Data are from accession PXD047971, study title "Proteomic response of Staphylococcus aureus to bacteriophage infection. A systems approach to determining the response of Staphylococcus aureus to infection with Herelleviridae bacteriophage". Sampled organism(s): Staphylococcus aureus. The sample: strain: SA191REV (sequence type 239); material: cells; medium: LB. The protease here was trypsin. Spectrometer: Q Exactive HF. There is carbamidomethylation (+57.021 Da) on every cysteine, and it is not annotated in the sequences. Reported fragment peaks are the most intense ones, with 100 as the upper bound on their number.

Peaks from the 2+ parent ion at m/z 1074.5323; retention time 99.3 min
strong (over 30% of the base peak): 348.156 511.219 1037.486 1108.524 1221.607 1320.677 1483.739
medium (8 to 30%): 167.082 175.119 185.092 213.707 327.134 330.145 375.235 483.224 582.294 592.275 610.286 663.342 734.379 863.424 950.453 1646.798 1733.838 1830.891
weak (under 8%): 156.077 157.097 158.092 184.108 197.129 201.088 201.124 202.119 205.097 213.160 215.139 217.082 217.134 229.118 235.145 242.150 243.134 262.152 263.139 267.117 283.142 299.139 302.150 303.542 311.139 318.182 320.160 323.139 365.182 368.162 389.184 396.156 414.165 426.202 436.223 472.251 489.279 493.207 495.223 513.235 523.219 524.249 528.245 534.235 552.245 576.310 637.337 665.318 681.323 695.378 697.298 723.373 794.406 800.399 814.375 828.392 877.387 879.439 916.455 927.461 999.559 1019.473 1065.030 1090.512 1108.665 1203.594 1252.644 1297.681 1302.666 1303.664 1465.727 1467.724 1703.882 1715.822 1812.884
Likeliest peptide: FGIPSYYVIASSEASSNLSR, confident, 99%
Theoretical neutral mass: 2147.0535 Da; Intensity explained: 79%; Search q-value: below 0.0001; Measured neutral mass: 2147.050 Da; Residues whose order the peaks leave open: F1-G2
Labelled peaks: y11 (1108.52); y12 (1221.61); y10 (1037.49); y13 (1320.68); y14 (1483.74); internal-PSY (348.16); internal-PSYY (511.22); internal-PSY-H2O (330.15); internal-PSYYV (610.29); y9 (950.45); y7 (734.38); y17 (1830.89); internal-PS (185.09); y8 (863.42); y6 (663.34); y15 (1646.80); y1 (175.12); y16 (1733.84); internal-PS-H2O (167.08); internal-YY (327.13); y3 (375.24); internal-PS-CO (157.10); y12-H2O (1203.59); internal-PSYYVI (723.37); internal-YY-CO (299.14); y11-H2O (1090.51); y5 (576.31); b2 (205.10); internal-YYV (426.20); b8 (927.46); y10-H2O (1019.47); internal-LS (201.12); internal-SYY-H2O (396.16); y13-H2O+i (1303.66); internal-SE (217.08); y13-H2O (1302.67); y4-NH3 (472.25); a7 (800.40); internal-SYYV (513.24); y14-H2O (1465.73); b7 (828.39); y2 (262.15); y1-NH3 (158.09); internal-YV (263.14); internal-SYY (414.17); internal-YV-CO (235.15); b3 (318.18); internal-VI (213.16); y4 (489.28); b14-H2O (1467.72); y17-H2O (1812.88); internal-EA (201.09); y16-H2O (1715.82)